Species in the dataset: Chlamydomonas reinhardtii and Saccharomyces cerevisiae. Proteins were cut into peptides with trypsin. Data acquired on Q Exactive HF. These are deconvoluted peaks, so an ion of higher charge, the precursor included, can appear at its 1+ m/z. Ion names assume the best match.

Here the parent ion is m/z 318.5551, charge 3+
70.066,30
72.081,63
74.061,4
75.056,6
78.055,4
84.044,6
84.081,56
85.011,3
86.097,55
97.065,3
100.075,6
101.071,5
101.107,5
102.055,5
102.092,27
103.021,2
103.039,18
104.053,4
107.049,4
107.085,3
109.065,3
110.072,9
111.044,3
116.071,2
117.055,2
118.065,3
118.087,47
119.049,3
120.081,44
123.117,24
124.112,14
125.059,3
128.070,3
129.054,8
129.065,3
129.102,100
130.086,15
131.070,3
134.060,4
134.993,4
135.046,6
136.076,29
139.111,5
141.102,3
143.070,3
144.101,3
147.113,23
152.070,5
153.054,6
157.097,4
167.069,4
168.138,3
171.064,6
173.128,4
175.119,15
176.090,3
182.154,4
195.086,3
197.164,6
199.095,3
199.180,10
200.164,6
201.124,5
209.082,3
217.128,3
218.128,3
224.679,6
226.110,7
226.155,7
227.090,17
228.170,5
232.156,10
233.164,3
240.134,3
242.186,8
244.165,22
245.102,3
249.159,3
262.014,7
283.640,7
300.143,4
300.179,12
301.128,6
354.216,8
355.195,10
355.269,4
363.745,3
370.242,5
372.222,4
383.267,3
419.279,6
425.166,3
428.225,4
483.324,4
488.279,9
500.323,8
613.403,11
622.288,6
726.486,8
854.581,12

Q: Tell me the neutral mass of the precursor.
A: 952.643 Da, from (m/z − 1.00728) × 3.

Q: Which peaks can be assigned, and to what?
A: 147.113 y1 +K, 74.061 y1(2+), 244.165 y2 +P, 372.222 y3 +Q, 500.323 y4 +K, 613.403 y5 +L, 726.486 y6 +L, 363.745 y6(2+), 854.581 y7 +K, 228.170 b2 +VK, 129.102 y1-H2O, 130.086 y1-NH3, 226.155 y2-H2O, 354.216 y3-H2O, 355.195 y3-NH3, 419.279 y7-NH3(2+), 355.269 KLL internal, 370.242 LKQ internal, 70.066 Imm-P, 72.081 Imm-V, 84.044 Imm-Q-NH3, 84.081 Imm-K-NH3, 86.097 Imm-L/I, 101.071 Imm-Q, 101.107 Imm-K

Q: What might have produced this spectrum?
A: VKLLKQPK, probability 0.99

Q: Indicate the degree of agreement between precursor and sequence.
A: The m/z should be 318.5551 in theory, so the error is +0.1 ppm.

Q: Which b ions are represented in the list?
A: b2.